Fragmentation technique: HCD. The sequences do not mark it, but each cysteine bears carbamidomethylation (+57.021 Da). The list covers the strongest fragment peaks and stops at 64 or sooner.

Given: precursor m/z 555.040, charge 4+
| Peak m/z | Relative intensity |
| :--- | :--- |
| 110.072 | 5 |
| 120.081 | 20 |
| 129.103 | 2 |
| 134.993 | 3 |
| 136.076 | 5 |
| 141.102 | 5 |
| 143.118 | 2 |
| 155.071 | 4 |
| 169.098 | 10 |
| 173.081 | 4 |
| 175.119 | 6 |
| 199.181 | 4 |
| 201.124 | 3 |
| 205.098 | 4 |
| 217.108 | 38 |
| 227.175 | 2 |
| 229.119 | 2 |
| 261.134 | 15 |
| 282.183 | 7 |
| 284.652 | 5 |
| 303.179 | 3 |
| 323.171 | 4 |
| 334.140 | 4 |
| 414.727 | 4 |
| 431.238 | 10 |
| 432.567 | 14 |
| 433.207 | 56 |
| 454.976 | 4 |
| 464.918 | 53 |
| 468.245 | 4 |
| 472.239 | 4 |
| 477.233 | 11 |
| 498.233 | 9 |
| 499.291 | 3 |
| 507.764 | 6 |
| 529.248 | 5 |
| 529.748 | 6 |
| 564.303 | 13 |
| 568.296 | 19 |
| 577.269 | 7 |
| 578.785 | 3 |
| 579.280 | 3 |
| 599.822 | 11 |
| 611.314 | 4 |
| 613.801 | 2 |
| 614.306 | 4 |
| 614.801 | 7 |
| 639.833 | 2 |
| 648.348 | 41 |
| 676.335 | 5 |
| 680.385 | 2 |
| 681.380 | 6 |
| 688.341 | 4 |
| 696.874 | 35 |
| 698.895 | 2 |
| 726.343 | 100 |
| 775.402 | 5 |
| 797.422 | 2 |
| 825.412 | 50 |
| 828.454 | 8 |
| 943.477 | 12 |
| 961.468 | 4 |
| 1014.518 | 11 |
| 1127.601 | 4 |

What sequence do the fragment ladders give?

The precursor at m/z 555.040, charge 4+, has a neutral mass of 2216.131 Da.

y-ion ladder, read starting at the C-terminus, from H2O plus a proton (19.018):
y1 175.119: +156.101 = R
y2 303.179: +128.060 = Q
y3 431.238: +128.059 = Q
y4 568.296: +137.058 = H
y5 681.380: +113.084 = L/I
y6 828.454: +147.074 = F
y7 943.477: +115.023 = D
y8 1014.518: +71.041 = A
y9 1127.601: +113.083 = L/I
How far from the last y ion to MH+? 1089.54 = an unresolved gap

With a proton (1.007) as the starting point, the b ladder from the N-terminus reads:
b 498.233: +497.226 = an unresolved gap
b 611.314: +113.081 = L/I
b 726.343: +115.029 = D
b 825.412: +99.069 = V

Across the two ladders, b 825.412 to the complement of y 1127.601: 265.13 = a gap that fits H + Q (order open)

Result: <gap 497.226>LDV<gap 265.13>LADFLHQQR, incomplete where a mass is shown. L stands for leucine or isoleucine, which have the same mass.

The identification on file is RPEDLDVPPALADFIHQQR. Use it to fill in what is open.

497.226: RPED, 497.223 by calculation
265.13: PPA, 265.143 by calculation
Total: 2216.134 Da calculated, 2216.131 Da from the precursor.

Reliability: 0.99
Peaks accounted for: 110.07: imm. H; 120.08: imm. F; 141.10: int PA-28; 169.10: int PA; 175.12: y1; 201.12: int DL-28; 229.12: int DL; 282.18: int PAL; 284.65: y4^2; 303.18: y2; 334.14: int ADF; 414.73: y6^2; 431.24: y3; 432.57: y11^3; 464.92: y12^3; 468.25: int PALAD; 472.24: y7^2; 498.23: b4; 507.76: y8^2; 564.30: y9^2; 568.30: y4; 599.82: y10^2; 611.31: b5; 639.83: y11-17^2; 648.35: y11^2; 681.38: y5; 696.87: y12^2; 726.34: b6; 797.42: a7; 825.41: b7; 828.45: y6; 943.48: y7; 1014.52: y8; 1127.60: y9